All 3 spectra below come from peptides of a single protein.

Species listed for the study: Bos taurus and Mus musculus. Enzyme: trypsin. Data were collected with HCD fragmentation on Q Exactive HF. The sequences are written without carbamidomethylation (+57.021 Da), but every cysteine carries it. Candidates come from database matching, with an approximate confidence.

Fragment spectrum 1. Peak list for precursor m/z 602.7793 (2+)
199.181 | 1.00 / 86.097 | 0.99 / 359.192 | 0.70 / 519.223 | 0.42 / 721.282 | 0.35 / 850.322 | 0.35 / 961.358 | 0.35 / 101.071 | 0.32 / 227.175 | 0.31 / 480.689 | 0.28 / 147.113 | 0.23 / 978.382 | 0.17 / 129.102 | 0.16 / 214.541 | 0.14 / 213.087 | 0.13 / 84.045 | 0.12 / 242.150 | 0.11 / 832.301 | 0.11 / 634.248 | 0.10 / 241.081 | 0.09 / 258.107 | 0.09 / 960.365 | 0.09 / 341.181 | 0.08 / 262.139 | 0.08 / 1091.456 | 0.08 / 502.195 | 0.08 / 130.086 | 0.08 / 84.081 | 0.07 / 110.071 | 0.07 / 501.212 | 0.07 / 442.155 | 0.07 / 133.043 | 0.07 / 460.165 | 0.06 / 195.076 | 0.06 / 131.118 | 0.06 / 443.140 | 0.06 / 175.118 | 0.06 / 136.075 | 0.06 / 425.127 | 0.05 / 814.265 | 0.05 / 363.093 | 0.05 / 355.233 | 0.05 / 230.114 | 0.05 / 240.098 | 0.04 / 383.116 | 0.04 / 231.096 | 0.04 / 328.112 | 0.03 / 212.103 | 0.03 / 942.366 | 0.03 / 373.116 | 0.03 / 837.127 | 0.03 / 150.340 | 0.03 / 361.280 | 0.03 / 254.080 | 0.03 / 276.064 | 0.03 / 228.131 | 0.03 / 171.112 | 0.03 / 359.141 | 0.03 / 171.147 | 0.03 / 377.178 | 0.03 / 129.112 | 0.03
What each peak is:
147.113	y1
262.139	y2
359.192	y3
519.223	y4
634.248	y5
721.282	y6
850.322	y7
978.382	y8
1091.456	y9
227.175	b2
355.233	b3
129.102	y1-H2O
130.086	y1-NH3
341.181	y3-H2O
501.212	y4-H2O
502.195	y4-NH3
960.365	y8-H2O
961.358	y8-NH3
480.689	y8-H2O 2+
199.181	a2
213.087	internal PD
230.114	internal QE-CO
240.098	internal QE-H2O
242.150	internal LQ
258.107	internal QE
276.064	internal DC
373.116	internal DCP
460.165	internal QESD
84.045	imm. E-H2O
84.081	imm. K-NH3
86.097	imm. L/I
101.071	imm. Q
133.043	imm. C(cam)
Match: LLQESDCPDK
Reliability: 99%
Other contenders: nothing close

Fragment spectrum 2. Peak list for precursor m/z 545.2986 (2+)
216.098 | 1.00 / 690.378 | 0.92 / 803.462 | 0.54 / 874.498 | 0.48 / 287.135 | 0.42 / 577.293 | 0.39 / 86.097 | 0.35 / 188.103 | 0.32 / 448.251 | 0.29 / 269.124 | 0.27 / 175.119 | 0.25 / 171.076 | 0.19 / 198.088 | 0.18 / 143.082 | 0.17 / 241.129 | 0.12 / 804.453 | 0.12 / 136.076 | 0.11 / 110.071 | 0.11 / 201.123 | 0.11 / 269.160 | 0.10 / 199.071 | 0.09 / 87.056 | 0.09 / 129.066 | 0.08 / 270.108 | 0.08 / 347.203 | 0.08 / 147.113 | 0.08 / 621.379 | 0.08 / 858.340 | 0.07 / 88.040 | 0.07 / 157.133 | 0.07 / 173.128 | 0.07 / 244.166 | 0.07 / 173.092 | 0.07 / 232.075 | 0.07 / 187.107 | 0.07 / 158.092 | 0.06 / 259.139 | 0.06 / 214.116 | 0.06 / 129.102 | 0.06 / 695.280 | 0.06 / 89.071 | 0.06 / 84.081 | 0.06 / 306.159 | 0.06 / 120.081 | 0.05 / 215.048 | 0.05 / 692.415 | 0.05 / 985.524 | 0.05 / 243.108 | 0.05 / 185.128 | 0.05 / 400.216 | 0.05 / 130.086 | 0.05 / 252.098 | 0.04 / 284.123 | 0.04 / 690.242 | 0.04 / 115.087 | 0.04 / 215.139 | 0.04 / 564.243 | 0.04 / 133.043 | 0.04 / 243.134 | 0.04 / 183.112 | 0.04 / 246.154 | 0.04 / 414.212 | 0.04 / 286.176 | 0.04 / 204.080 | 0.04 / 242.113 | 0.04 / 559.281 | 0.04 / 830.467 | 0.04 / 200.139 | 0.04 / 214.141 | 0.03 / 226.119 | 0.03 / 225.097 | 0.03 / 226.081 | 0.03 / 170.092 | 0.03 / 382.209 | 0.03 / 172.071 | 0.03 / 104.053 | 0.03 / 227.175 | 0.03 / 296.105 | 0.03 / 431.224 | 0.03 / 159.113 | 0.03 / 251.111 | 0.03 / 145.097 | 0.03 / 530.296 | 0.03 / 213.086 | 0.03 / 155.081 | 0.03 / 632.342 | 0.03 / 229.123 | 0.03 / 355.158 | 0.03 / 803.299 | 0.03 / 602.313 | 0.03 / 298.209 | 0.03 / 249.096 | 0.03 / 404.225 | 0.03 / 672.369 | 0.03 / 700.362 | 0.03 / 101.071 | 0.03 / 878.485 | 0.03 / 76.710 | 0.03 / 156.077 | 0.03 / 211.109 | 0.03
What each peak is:
175.119	y1
246.154	y2
347.203	y3
448.251	y4
577.293	y5
690.378	y6
803.462	y7
874.498	y8
216.098	b2
287.135	b3
400.216	b4
158.092	y1-NH3
431.224	y4-NH3
559.281	y5-H2O
672.369	y6-H2O
198.088	b2-H2O
199.071	b2-NH3
269.124	b3-H2O
270.108	b3-NH3
382.209	b4-H2O
87.056	a1
188.103	a2
259.139	a3
145.097	internal TA-CO
155.081	internal TA-H2O
157.133	internal AI-CO
173.092	internal TA
185.128	internal AI
215.139	internal LE-CO
227.175	internal IL
243.134	internal LE
286.176	internal TAI
86.097	imm. L/I
Match: NTAILETTAR
Reliability: 99%
Other contenders: nothing close

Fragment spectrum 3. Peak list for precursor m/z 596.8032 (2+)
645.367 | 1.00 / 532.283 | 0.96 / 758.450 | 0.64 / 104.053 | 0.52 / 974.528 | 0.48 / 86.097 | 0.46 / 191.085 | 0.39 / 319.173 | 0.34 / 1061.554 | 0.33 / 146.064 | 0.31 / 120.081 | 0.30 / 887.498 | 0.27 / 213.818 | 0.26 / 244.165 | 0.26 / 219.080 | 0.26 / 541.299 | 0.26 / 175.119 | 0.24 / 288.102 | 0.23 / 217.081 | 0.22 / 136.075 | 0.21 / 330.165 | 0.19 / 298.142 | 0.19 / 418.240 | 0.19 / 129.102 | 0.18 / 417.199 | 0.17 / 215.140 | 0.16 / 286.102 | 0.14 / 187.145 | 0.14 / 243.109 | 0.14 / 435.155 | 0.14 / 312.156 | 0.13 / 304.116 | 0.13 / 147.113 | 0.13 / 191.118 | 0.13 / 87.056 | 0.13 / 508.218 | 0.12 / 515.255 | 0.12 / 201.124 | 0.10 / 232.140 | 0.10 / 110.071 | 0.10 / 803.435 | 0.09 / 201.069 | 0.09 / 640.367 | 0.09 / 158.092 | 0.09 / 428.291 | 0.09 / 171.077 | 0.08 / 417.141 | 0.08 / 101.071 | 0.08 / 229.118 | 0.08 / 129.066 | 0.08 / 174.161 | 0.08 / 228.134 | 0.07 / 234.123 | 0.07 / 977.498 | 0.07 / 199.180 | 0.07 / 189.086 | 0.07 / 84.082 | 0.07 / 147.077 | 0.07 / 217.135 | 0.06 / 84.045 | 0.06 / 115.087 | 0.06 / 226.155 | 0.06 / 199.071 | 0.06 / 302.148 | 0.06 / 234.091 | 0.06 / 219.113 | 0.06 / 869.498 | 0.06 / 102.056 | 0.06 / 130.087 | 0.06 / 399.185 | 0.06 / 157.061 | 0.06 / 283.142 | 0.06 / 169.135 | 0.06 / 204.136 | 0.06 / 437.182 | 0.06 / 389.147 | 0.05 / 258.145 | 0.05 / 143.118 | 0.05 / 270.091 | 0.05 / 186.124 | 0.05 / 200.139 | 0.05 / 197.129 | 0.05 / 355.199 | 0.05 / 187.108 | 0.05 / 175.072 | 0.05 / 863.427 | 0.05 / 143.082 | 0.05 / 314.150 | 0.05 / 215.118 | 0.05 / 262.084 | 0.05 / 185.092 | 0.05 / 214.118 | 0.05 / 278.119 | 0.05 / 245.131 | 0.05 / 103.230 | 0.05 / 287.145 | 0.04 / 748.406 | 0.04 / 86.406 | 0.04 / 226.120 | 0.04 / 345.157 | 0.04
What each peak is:
175.119	y1
232.140	y2
319.173	y3
418.240	y4
532.283	y5
645.367	y6
758.450	y7
887.498	y8
974.528	y9
1061.554	y10
219.080	b2
435.155	b4
158.092	y1-NH3
302.148	y3-NH3
515.255	y5-NH3
201.069	b2-H2O
288.102	b3-H2O
417.141	b4-H2O
191.085	a2
278.119	a3
147.077	internal SS-CO
157.061	internal SS-H2O
175.072	internal SS
186.124	internal NV-CO
187.108	internal VS
189.086	internal SE-CO
199.071	internal SE-H2O
200.139	internal IN-CO
214.118	internal NV
217.081	internal SE
228.134	internal IN
286.102	internal SSE-H2O
304.116	internal SSE
312.156	internal SEL-H2O
330.165	internal SEL
417.199	internal SSEL
84.045	imm. E-H2O
86.097	imm. L/I
87.056	imm. N
102.056	imm. E
104.053	imm. M
Match: MSSELINVSGR
Reliability: 99%
Other contenders: nothing close
Probably co-isolated: AGNFYVPAEPK, charge 2, m/z 596.80; its peaks: b2 129.066, y1 147.113, b3 243.109, y2 244.165, y5 541.299, y6 640.367, y7 803.435

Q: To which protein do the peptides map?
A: Oxygen-regulated protein 1 (Rp1, P56716, Mus musculus).